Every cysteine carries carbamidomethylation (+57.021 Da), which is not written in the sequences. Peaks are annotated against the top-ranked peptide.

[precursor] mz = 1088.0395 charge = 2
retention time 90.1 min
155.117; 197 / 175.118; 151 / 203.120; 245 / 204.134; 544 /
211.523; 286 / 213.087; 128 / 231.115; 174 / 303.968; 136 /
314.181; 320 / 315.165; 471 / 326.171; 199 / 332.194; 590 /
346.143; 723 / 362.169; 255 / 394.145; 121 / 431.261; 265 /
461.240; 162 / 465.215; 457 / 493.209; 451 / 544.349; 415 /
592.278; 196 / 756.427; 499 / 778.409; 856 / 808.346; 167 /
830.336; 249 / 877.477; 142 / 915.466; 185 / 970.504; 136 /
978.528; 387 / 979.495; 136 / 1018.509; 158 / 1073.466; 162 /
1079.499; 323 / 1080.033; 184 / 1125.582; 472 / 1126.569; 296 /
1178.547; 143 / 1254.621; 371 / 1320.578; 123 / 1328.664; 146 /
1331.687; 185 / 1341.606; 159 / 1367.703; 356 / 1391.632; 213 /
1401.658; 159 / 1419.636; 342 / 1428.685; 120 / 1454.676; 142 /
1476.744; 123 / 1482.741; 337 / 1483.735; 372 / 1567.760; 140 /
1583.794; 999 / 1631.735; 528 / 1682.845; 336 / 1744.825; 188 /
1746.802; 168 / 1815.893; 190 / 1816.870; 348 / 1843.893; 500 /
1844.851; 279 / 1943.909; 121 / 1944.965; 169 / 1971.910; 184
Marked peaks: 203.120: a2+ | 204.134: y2+ | 231.115: b2+ | 314.181: y3-H2O+ | 315.165: y3-NH3+ | 332.194: y3+ | 346.143: b3+ | 362.169: int(DFV) | 394.145: int(MDF) | 431.261: y4+ | 465.215: a4+ | 493.209: b4+ | 544.349: y5+ | 592.278: b5+ | 778.409: y7+ | 808.346: b7+ | 877.477: y8+ | 915.466: y16++ | 978.528: y9+ | 1125.582: y10+ | 1254.621: y11+ | 1367.703: y12+ | 1482.741: y13+ | 1483.735: y13+ isotope | 1583.794: y14+ | 1631.735: b14+ | 1682.845: y15+ | 1744.825: b15+ | 1815.893: a16+ | 1843.893: b16+ | 1944.965: y17+ | 1971.910: b17+
Hits:
1. VMDFVTDLEFTVPDLVQGK, carrying a sodium ion in place of a proton (+21.982 Da) at an undetermined site (prob. 90%)
From protein: Titin (Ttn, A2ASS6); Location: 15326-15344; Protein's organism: Mus musculus; Observed mass: 2174.064 Da

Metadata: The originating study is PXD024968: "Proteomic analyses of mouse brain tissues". In terms of species, the sample is from Mus musculus. Cleavage enzyme: trypsin. Instrument and fragmentation method: Q Exactive HF, HCD.